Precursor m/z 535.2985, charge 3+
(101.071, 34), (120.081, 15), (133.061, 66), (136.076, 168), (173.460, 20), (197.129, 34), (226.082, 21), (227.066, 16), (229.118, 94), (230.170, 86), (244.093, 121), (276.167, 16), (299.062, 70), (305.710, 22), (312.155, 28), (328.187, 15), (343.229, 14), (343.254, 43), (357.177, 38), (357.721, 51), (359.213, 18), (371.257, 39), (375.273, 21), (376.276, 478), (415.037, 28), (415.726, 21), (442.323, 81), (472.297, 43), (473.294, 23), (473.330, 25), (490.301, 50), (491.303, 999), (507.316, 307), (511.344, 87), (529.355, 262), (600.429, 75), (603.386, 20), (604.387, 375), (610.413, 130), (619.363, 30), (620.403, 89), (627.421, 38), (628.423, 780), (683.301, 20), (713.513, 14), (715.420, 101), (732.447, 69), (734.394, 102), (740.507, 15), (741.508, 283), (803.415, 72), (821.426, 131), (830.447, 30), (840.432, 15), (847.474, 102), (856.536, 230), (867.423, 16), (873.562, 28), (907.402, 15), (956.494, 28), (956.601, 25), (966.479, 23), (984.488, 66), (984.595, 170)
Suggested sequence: (+229.16)-EIFDSYIMK(+229.16) - 99%
Monoisotopic mass: 1602.8733 Da | Precursor error: +0.2 ppm | Bond coverage: 8 of 8 | Protein: Beta-adrenergic receptor kinase 1 (GRK2, P25098) | Residues: 107-115 | Order taken from the database: none
Fragment ions: 376.276 (y1); 507.316 (y2); 620.403 (y3); 359.213 (b1); 472.297 (b2); 619.363 (b3); 734.394 (b4); 821.426 (b5); 984.488 (b6); 803.415 (b5-H2O); 966.479 (b6-H2O); 956.494 (a6); 120.081 (immonium F); 136.076 (immonium Y); 230.170 (tag ion)

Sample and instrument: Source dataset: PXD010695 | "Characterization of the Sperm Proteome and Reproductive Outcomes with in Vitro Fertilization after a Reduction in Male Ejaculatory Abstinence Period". Organism of origin: Homo sapiens. Sample conditions: material: sperm from semen; clinical group: normal. Digestion was done with trypsin. Setup: Orbitrap Fusion, HCD.